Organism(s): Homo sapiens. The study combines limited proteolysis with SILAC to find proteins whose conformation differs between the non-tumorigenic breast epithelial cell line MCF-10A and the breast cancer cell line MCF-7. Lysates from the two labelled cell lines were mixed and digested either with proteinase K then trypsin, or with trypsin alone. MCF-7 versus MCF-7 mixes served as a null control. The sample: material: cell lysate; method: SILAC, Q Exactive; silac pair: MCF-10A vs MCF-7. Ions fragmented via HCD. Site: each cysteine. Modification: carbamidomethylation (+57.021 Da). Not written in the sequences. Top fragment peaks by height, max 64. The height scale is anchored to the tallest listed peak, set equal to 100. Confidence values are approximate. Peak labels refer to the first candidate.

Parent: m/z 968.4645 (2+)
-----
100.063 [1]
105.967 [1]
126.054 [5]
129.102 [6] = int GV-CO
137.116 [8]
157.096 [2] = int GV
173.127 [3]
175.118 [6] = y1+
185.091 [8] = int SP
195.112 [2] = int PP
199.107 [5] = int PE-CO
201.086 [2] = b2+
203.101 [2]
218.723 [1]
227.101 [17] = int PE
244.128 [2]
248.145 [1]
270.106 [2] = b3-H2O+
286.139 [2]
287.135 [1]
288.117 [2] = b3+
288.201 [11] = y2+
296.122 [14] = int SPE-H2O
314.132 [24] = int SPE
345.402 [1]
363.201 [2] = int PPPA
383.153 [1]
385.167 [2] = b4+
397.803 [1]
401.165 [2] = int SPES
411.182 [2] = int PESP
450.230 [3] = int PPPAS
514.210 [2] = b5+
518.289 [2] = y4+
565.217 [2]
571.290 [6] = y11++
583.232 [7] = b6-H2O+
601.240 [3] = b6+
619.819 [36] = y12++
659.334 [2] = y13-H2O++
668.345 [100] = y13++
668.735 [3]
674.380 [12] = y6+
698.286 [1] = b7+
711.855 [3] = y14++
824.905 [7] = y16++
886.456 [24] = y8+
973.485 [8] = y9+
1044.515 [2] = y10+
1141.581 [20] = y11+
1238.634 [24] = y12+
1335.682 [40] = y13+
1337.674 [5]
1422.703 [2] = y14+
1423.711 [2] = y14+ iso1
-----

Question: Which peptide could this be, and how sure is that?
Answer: {"EASPESPPPASPDGVTEIR": "almost certain, 99%"}

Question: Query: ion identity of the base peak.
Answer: It is y13++ at m/z 668.345: the last 13 residues (PPPASPDGVTEIR), charge 2+.

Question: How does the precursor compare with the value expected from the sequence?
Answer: The calculated m/z equals 968.4684; accordingly, the error equals -4.0 ppm.

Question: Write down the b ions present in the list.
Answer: b2, b3, b4, b5, b6 and b7.